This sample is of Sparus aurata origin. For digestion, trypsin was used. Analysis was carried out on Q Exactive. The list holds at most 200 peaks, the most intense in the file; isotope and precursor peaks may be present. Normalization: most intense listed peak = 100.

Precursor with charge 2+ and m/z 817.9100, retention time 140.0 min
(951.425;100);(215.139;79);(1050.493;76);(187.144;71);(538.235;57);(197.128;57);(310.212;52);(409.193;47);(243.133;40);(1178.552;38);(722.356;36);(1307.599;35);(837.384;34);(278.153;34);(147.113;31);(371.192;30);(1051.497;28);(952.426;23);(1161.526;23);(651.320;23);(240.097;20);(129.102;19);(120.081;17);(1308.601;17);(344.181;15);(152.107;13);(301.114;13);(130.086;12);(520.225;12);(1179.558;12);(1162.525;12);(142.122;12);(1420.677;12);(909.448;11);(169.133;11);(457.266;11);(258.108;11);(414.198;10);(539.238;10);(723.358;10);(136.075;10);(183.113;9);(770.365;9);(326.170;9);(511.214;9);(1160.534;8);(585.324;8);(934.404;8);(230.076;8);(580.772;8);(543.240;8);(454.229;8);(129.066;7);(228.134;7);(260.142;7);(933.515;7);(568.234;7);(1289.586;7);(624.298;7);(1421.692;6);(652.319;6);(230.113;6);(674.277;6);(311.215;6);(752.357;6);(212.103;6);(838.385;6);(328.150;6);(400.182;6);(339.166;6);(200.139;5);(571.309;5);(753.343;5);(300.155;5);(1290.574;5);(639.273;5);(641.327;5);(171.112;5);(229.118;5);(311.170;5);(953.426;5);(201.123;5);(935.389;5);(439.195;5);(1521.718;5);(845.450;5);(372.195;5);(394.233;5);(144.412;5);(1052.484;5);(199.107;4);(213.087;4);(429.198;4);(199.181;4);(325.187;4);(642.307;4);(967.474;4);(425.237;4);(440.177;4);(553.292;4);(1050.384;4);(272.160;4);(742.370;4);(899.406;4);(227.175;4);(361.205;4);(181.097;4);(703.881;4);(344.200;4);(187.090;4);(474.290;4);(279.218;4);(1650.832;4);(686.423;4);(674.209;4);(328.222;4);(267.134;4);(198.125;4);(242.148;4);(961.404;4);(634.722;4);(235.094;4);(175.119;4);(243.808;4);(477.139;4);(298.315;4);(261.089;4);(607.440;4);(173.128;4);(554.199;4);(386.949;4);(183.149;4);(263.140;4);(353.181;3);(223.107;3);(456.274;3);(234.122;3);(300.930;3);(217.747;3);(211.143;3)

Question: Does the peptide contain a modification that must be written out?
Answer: No, there is none to report.

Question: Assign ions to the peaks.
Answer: 147.113 = y1 +K, 278.153 = y2 +M, 409.193 = y3 +M, 538.235 = y4 +E, 651.320 = y5 +I, 722.356 = y6 +A, 837.384 = y7 +D, 951.425 = y8 +N, 1050.493 = y9 +V, 1178.552 = y10 +Q, 1307.599 = y11 +E, 1420.677 = y12 +L, 1521.718 = y13 +T, 215.139 = b2 +LT, 328.222 = b3 +L, 457.266 = b4 +E, 585.324 = b5 +Q, 129.102 = y1-H2O, 130.086 = y1-NH3, 260.142 = y2-H2O, 520.225 = y4-H2O, 934.404 = y8-NH3, 1160.534 = y10-H2O, 1161.526 = y10-NH3, 580.772 = y10-H2O 2+, 1289.586 = y11-H2O, 1290.574 = y11-NH3, 752.357 = y13-H2O 2+, 197.128 = b2-H2O, 310.212 = b3-H2O, 967.474 = b9-NH3, 187.144 = a2, 200.139 = QV-CO internal, 228.134 = QV internal, 230.076 = ND internal, 230.113 = EQ-CO internal, 240.097 = EQ-H2O internal, 243.133 = LE internal, 258.108 = EQ internal, 261.089 = EM internal, 300.155 = DAI internal, 301.114 = NDA internal, 326.170 = TLE-H2O internal, 344.181 = TLE internal, 353.181 = LEQ-H2O internal, 371.192 = LEQ internal, 400.182 = VNDA internal, 414.198 = NDAI internal, 429.198 = DAIE internal, 311.215 = b3-H2O isotope, 372.195 = LEQ internal isotope, 539.238 = y4 isotope, 652.319 = y5 isotope, 723.358 = y6 isotope, 838.385 = y7 isotope, 952.426 = y8 isotope, 953.426 = y8 2nd isotope, 1051.497 = y9 isotope, 1162.525 = y10-NH3 isotope, 1179.558 = y10 isotope, 1308.601 = y11 isotope, 1421.692 = y12 isotope

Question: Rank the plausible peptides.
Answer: LTLEQVNDAIEMMK
Est. probability: 99%

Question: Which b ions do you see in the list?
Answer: b2, b3, b4 and b5.